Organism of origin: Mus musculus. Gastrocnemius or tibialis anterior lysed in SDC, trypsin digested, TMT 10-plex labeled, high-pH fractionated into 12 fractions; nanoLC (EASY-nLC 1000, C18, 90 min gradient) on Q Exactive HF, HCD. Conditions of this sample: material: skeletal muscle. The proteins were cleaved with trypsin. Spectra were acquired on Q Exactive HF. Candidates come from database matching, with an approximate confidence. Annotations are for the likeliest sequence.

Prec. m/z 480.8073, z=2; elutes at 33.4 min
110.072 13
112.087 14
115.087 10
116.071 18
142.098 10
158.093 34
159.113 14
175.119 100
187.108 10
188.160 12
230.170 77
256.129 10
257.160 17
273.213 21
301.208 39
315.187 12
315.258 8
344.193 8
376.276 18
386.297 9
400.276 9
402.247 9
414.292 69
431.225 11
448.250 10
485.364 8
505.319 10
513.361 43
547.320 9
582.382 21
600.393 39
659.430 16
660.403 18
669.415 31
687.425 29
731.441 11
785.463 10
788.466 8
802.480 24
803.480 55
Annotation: imm. R-NH3 112.087; y1-NH3+ 158.093; internal VS-CO 159.113; y1+ 175.119; internal VS 187.108; cleaved tag 230.170; y2-NH3+ 257.160; a1+ 273.213; b1+ 301.208; y3-NH3+ 344.193; a2+ 386.297; b2+ 414.292; y4-NH3+ 431.225; y4+ 448.250; a3+ 485.364; b3+ 513.361; y5+ 547.320; b4-H2O+ 582.382; b4+ 600.393; a5+ 659.430; y6+ 660.403; b5-H2O+ 669.415; b5+ 687.425
Interpretation: [TMT6plex]-ALVSSVR 99%
Mods: a TMT 6/10/11-plex tag on the N-terminus
Chemical formula: C39[13C]4H78N11[15N]O12
Error: +3.5 ppm
Explained intensity: 72%
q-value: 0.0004
Order not fixed by the main ion series: none